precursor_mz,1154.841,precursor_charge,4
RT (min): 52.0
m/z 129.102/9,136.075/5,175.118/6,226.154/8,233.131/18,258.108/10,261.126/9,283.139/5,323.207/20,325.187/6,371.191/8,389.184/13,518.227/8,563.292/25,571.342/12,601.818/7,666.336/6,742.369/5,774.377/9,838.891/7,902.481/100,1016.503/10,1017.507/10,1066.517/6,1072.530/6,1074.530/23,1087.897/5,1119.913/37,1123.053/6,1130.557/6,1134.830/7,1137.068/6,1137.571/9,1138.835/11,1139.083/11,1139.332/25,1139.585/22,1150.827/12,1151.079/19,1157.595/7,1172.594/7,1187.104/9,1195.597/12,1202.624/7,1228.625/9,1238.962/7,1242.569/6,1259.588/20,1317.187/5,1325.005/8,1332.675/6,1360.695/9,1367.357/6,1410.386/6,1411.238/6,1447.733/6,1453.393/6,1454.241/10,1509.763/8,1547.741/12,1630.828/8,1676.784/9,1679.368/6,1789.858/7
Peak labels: y1 175.12, y5 563.29, y8 902.48, y9 1017.51, y10 1074.53, y11 1202.62, y11++ 601.82, y12++ 666.34, y14 1547.74, y15 1676.78, y15++ 838.89, y16 1789.86, y20++ 1137.07, y26++ 1454.24, y29++ 1630.83, y30++ 1679.37, y30+++ 1119.91, b2 261.13, b3 389.18, b4 518.23, b6 774.38, b8 1016.50, b9 1130.56, b10 1259.59, b18++ 1066.52, b19++ 1123.05, b20++ 1172.59, y27-NH3++ 1509.76, b3-CH4SO 325.19, b10-CH4SO 1195.60, b10-NH3 1242.57, a2 233.13, p-CH4SO++++ 1138.84, int. PK 226.15, int. QE 258.11, int. PPK 323.21, int. LQE 371.19, y20++ iso1 1137.57, p-CH4SO++++ iso1 1139.08, p-CH4SO++++ iso2 1139.33, p-CH4SO++++ iso3 1139.59
Proposed sequence: M[Oxidation]LQEKQELNEPPKQSTSFLVLQEILESEEKGDPNKPSGFR, 99%
Mods: oxidation on M1
Share of listed intensity explained: 76%
Protein: PDZ and LIM domain protein 1 (PDLIM1, O00151)
Residues: 199-238

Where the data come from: The sample is from Homo sapiens. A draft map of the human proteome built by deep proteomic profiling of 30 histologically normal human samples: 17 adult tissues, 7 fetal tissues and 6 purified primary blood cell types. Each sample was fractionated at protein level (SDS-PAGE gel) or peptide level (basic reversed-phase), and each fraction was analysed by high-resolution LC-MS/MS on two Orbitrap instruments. Sample details: clinical group: histologically normal; time: fetal; material: heart; extract: basic reversed-phase peptide fractionation; method: basic reversed-phase fractionation, LTQ Orbitrap Elite; fraction: 14. Cleaved with trypsin. Which fragmentation method? HCD.